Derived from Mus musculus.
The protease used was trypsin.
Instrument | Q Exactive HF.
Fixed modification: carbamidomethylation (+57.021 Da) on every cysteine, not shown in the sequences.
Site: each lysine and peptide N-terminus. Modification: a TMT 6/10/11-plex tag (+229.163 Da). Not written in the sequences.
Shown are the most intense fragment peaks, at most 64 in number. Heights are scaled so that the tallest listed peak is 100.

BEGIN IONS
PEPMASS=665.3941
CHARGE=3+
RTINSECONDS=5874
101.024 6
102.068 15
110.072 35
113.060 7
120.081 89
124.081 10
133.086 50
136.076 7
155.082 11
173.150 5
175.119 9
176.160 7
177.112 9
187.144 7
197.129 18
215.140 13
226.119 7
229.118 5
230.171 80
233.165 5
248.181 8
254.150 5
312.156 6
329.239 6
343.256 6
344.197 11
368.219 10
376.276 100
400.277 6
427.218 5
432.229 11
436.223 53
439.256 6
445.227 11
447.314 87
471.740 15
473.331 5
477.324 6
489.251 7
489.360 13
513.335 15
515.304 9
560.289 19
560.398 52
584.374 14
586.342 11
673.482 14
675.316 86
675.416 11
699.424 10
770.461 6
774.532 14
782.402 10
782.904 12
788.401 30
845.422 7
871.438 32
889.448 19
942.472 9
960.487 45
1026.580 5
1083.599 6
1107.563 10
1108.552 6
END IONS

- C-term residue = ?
  K = lysine.

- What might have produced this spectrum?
  SN[+0.9840]GADLTAFLTLLAK
Chance of being right: 0.98

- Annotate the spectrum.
  376.276: y1, 120.081: Imm-F, 447.314: y2, 675.316: b5, 230.171: cleaved tag, 560.398: y3, 960.487: b8, 871.438: b7-H2O, 788.401: b6, 560.289: b4, 889.448: b7, 197.129: int. LT-H2O, 673.482: y4, 774.532: y5, 215.140: int. LT, 432.229: b2, 1107.563: b9, 942.472: b8-H2O, 489.251: b3, 187.144: int. LT-CO, 229.118: int. DL

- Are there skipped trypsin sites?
  There are none.